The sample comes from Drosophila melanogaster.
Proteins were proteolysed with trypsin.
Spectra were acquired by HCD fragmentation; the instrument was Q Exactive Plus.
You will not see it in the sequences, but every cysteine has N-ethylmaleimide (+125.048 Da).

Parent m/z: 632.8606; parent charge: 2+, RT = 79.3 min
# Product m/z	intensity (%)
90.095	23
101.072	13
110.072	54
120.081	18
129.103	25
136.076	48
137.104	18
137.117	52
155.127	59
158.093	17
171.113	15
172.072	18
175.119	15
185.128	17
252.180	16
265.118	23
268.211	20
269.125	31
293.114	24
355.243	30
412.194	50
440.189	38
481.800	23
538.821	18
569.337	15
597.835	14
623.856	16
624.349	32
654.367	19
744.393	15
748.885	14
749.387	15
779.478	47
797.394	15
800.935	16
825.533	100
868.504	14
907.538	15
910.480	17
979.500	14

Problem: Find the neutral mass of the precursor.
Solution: It is 1263.707 Da, since (m/z − 1.00728) × 2 gives that value.

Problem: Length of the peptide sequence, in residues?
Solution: Residues: 11.

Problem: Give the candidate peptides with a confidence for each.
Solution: STNHPFLISLK[Label:13C(6)15N(2)] (confidence 99%)

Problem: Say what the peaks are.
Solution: 155.127 -> y1, 268.211 -> y2, 355.243 -> y3, 825.533 -> y7, 481.800 -> y8 2+, 538.821 -> y9 2+, 440.189 -> b4, 269.125 -> b5 2+, 797.394 -> b7, 910.480 -> b8, 137.117 -> y1-H2O, 979.500 -> b9-H2O, 412.194 -> a4, 623.856 -> p-H2O 2+, 624.349 -> p-NH3 2+, 110.072 -> immonium H, 120.081 -> immonium F

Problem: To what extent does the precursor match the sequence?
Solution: The calculated m/z equals 632.8606; accordingly, the error equals 0.0 ppm.

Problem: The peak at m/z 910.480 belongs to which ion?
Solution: m/z 910.480 is assigned as b8, that is, the first 8 residues (STNHPFLI), charge 1+.

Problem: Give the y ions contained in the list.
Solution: y1, y2, y3, y7, y8 and y9.

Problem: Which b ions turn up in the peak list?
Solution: b4, b5, b7 and b8.